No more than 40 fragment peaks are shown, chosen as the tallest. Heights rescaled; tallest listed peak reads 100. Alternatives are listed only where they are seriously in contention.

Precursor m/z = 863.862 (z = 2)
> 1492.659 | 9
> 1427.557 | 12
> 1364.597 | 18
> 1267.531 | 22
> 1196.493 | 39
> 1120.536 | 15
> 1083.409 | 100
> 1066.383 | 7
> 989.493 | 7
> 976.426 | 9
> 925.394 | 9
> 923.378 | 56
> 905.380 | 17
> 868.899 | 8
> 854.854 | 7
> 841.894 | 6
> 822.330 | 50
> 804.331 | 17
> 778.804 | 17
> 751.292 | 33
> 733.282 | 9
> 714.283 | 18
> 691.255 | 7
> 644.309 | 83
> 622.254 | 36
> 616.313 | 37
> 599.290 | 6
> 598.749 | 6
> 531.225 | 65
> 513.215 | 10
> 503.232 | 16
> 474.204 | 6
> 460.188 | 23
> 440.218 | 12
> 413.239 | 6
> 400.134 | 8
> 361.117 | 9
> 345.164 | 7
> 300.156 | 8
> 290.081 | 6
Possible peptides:
1) GLEC[Carbamidomethyl]AIC[Carbamidomethyl]TAEC[Carbamidomethyl]EDAK (0.99)
Elemental formula: C67H111N19O28S3 | Calculated mass: 1725.7008 Da | Intensity explained: 86% | Backbone bonds with an ion: 9 of 14 | Measured neutral mass: 1725.709 Da
Identified fragments: 1083.409 y9, 644.309 b6, 531.225 b5, 923.378 y8, 822.330 y7, 1196.493 y10, 616.313 a6, 622.254 y5, 751.292 y6, 460.188 b4, 1267.531 y11, 714.283 y12^2, 905.380 b8, 804.331 b7, 778.804 y13^2, 503.232 a5, 1427.557 y12, 513.215 b5-18, 733.282 y6-18, 976.426 b9, 361.117 int(EC[Carbamidomethyl]A), 300.156 b3, 854.854 precursor-18^2, 1066.383 y9-17, 474.204 int(LEC[Carbamidomethyl]A), 290.081 int(EC[Carbamidomethyl]), 598.749 y10^2

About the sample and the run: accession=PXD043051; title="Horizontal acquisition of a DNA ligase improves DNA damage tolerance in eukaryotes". Species: Adineta vaga. The sample: material: whole animal soluble protein extract. Digestion of the proteins employed trypsin. Spectra were acquired on timsTOF Pro.